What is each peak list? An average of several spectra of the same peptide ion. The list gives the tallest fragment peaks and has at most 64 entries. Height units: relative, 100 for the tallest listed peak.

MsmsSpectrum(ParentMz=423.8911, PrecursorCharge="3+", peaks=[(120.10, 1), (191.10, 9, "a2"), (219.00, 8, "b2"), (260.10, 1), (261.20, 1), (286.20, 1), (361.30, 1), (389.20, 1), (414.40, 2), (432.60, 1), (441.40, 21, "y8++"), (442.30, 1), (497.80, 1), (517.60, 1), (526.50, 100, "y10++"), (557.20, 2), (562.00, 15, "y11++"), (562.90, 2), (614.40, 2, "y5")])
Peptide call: FAGLPAVSEHNK
Reliability: 0.99
Calculated mass: 1268.6513 Da
Protein match: Surfeit locus protein 4 homolog (SPCC970.06, O74559)
Taxon: Schizosaccharomyces pombe
Order not shown by the fragments: G3-L4, P5-V7, S8-K12

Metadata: Sample from Schizosaccharomyces pombe. The peptide ions were fragmented by CID. The fragment scans are low resolution (about ±0.5 m/z).